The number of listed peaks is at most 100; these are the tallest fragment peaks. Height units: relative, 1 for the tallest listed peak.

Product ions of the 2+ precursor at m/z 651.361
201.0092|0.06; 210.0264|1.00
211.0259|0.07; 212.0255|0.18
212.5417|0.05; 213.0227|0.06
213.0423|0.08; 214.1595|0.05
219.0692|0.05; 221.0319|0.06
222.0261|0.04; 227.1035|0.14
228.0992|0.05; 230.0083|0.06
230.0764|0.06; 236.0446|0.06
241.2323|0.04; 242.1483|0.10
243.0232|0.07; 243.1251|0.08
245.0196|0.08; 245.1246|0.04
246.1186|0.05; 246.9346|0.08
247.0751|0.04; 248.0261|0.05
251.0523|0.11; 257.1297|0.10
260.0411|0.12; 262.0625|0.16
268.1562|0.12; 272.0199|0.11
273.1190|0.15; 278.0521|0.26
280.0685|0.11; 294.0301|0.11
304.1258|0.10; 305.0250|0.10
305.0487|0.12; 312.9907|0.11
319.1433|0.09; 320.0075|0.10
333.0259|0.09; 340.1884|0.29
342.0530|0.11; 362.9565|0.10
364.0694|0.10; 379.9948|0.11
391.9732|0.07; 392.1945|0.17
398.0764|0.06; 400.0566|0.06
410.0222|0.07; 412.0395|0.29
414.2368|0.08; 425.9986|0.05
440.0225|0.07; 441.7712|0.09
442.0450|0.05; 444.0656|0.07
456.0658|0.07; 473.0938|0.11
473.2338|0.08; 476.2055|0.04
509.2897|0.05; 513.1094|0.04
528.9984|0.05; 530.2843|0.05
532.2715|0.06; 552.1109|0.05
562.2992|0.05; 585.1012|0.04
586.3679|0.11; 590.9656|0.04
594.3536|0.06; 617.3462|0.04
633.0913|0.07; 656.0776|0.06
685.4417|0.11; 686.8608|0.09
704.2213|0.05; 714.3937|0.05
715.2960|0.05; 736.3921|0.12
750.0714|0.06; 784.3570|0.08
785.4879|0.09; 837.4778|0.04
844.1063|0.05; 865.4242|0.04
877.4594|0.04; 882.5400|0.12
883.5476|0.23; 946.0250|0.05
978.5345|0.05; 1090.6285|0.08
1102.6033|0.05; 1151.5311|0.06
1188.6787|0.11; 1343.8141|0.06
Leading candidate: TGNFPLGIDVLR [fairly confident]
Molecular formula: C59H96N16O17
Intensity explained: 5%
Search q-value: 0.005
Protein match: ATPase expression protein 2, mitochondrial (AEP2, P22136)
Order taken from the database: T1-N3, L6-R12
Fragment matches: a(3)+ = 245.1246, b(3)+ = 273.1190, y(8)++ = 441.7712, y(7)+ = 785.4879, y(8)+ = 882.5400

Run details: This one is from Saccharomyces cerevisiae. GFP-Trap magnetic bead immunoprecipitation of NS-mtGFP from yeast lysates, two-step on-bead trypsin digest, C18 stage tips; nano-LC (Acclaim PepMap C18, 50 cm, 360 min gradient) on Impact II Q-TOF, data-dependent MS/MS. Recorded for this sample: material: cells; treatment: GFP-Trap pull-down of NS-mtGFP; medium: SLac-Ura with 0.5% galactose; time: 20 h growth; extract: on-bead tryptic digest. Proteins were cut into peptides with trypsin. Note that the instrument was impact II. Fragment peaks have been charge-reduced to 1+ wherever their charge could be determined.